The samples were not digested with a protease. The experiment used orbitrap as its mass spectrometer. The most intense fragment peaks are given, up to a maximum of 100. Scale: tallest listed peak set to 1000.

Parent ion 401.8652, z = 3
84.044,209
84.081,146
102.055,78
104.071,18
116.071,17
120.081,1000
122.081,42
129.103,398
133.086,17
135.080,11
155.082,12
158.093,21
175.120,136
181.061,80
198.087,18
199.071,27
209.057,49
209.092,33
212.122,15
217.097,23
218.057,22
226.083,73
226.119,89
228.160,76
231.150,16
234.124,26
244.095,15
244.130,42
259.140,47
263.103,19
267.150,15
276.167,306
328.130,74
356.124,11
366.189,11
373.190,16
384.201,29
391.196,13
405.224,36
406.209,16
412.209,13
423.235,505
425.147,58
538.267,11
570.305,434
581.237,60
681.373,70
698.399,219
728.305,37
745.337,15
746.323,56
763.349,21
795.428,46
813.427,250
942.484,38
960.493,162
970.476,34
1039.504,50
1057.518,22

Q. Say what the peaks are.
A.
175.12,y1 +R
276.17,y2 +T
423.24,y3 +F
212.12,y3^2
570.31,y4 +F
698.40,y5 +K
813.43,y6 +D
960.49,y7 +F
244.10,b2 +EN
158.09,y1-NH3
259.14,y2-NH3
405.22,y3-H2O
406.21,y3-NH3
681.37,y5-NH3
942.48,y7-H2O
1057.52,y8-NH3
226.08,b2-H2O
763.35,b6-H2O
102.06,a1
244.13,DK internal
263.10,FD internal
391.20,FDK internal
538.27,FDKF internal
84.04,Imm-E-H2O
84.08,Imm-K-NH3
120.08,Imm-F

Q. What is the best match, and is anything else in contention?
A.
- ENFDKFFTR 99%

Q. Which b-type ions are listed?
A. b2.

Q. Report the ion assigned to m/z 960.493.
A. For m/z 960.493, the assignment is y7: the last 7 residues (FDKFFTR), charge 1+.

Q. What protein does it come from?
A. Protein kinase C alpha type (PRKCA, P17252), residues 624 to 632; the same sequence is also encoded elsewhere (other genes: 1).

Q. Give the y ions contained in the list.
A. y1, y2, y3, y4, y5, y6 and y7.